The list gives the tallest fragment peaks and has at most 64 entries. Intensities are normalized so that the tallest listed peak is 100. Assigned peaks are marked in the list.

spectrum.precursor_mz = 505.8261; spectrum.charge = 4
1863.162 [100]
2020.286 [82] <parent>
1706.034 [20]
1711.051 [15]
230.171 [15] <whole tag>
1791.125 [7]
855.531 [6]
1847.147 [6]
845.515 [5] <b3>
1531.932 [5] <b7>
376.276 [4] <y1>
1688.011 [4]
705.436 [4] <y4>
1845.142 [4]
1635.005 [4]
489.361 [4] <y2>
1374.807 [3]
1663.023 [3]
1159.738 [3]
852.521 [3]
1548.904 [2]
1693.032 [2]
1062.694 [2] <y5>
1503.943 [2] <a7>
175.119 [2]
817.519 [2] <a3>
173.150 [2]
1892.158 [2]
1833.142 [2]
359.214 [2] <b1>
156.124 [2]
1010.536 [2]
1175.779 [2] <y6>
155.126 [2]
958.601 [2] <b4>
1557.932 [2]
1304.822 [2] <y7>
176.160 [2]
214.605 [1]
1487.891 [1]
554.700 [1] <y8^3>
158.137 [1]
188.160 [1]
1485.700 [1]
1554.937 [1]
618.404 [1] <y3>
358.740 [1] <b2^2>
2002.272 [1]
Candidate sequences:
#1 [TMT6plex]-EK[TMT6plex]EIK[TMT6plex]SELK[TMT6plex]	good
PTMs: a TMT 6/10/11-plex tag on the N-terminus, a TMT 6/10/11-plex tag on K2, a TMT 6/10/11-plex tag on K5 and a TMT 6/10/11-plex tag on K9
Precursor mass error: +0.1 ppm
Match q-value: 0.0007
Species: Homo sapiens
Order not shown by the fragments: none

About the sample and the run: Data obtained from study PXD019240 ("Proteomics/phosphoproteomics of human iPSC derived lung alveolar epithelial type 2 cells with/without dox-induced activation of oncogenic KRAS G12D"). Derived from Homo sapiens. The sample: strain: iPSC line with NKX2-1 GFP and SFTPC tdTomato reporters; material: iPSC-derived alveolar epithelial type 2 cells; genotype: doxycycline-inducible KRAS G12D in AAVS1; extract: whole proteome; tmt mix: doxycycline vs vehicle. For digestion, trypsin was used. MS/MS acquired on Q Exactive HF-X. Fragment m/z values are singly charged equivalents where a charge could be assigned, and as recorded otherwise.